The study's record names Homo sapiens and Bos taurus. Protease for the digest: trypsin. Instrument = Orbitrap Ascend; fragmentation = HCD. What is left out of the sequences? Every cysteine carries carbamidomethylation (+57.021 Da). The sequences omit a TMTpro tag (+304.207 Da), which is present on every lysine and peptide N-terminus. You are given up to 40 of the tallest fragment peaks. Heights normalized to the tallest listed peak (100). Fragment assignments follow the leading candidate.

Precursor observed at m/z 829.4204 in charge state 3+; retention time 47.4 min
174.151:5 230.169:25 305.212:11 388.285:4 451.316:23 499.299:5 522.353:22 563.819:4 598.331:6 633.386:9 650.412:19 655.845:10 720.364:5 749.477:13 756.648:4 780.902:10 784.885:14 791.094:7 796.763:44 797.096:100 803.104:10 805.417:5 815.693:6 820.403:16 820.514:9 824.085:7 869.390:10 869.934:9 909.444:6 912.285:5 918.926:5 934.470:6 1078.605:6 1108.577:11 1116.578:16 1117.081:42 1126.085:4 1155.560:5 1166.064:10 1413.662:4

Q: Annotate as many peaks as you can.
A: 451.316 [y1 +K]; 522.353 [y2 +A]; 650.412 [y3 +Q]; 749.477 [y4 +V]; 820.514 [y5 +A]; 1078.605 [y7 +EE]; 499.299 [b3++ +KME]; 563.819 [b4++ +E]; 869.390 [b9++]; 918.926 [b10++ +V]; 633.386 [y3-NH3]; 598.331 [b5-H3PO4++]; 655.845 [b6-H3PO4++]; 720.364 [b7-H3PO4++]; 784.885 [b8-H3PO4++]; 820.403 [b9-H3PO4++]; 869.934 [b10-H3PO4++]; 796.763 [prec-H3PO4+++]; 305.212 [cleaved tag]; 797.096 [prec-H3PO4+++ iso1]

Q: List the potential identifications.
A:
#1 KMEES[Phospho]DEEAVQAK (prob. 99%)

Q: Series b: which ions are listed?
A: b3, b4, b9 and b10.

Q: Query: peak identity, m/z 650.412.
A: m/z 650.412 = y3; the last 3 residues (QAK), charge 1+.